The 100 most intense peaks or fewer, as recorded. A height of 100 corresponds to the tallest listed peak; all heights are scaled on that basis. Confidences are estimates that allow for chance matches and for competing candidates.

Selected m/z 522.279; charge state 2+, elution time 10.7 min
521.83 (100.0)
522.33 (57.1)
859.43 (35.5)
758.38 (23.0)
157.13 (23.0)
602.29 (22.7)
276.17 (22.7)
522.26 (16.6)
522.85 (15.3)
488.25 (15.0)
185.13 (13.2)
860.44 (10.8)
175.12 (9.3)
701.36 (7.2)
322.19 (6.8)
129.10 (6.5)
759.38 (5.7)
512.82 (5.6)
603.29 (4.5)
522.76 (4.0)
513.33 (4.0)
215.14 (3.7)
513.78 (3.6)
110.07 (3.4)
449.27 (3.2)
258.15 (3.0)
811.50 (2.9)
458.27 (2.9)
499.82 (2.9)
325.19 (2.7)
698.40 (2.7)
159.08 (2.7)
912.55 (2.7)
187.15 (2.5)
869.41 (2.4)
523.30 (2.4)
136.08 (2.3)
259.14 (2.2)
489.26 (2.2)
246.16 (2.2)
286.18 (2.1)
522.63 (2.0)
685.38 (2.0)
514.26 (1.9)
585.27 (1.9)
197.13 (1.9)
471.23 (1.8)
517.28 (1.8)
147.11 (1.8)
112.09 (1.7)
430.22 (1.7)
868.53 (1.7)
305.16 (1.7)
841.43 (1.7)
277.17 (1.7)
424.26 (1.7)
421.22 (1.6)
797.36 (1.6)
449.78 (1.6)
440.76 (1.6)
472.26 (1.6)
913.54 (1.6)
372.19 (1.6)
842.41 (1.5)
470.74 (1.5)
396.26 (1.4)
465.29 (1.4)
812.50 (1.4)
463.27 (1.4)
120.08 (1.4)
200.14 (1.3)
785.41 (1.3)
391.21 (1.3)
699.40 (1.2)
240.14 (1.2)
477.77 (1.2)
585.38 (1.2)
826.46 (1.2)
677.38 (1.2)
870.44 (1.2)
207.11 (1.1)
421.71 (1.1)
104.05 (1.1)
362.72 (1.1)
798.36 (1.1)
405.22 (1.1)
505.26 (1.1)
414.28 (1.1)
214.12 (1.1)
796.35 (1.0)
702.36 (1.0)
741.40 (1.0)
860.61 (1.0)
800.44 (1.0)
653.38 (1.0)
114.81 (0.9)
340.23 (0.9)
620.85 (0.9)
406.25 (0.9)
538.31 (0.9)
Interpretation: ALTGVNPDTR [confident]
PTMs: none | Elemental formula: C43H74N14O16 | Monoisotopic mass: 1042.5407 Da | Matched intensity: 42% | Cleavages seen: 7 of 9 | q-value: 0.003 | Source protein: Small ribosomal subunit protein uS13 (rpsM, A0A8S0Y203) | Location: 27-36 | Species: Acididesulfobacillus acetoxydans | Precursor neutral mass: 1042.543 Da | Cleavage: one end was not made by the enzyme
Marked peaks:
  112.09 immonium R-NH3
  157.13 a2
  159.08 internal TG
  175.12 y1
  185.13 b2
  187.15 internal LT-CO
  197.13 internal LT-H2O
  214.12 internal VN
  215.14 internal LT
  240.14 internal TGV-H2O
  258.15 internal TGV
  259.14 y2-NH3
  276.17 y2
  277.17 y2 isotope
  286.18 b3
  325.19 b4-H2O
  372.19 internal TGVN
  421.22 y8-H2O++
  421.71 y8-NH3++
  424.26 b5-H2O
  430.22 y8++
  488.25 y4
  538.31 b6-H2O
  585.27 y5-NH3
  602.29 y5
  603.29 y5 isotope
  701.36 y6
  702.36 y6 isotope
  758.38 y7
  759.38 y7 isotope
  859.43 y8
  860.44 y8 isotope

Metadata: The biological source of the sample is Acididesulfobacillus acetoxydans. Sample details: strain: DSM 29876; material: cells; medium: anoxic basal medium with glycerol and yeast extract; time: mid-exponential phase; treatment: sulfate as electron acceptor (20 mM sulfate). Digested with trypsin. The fragmentation method was HCD, and the measurements were made on Orbitrap Exploris 480.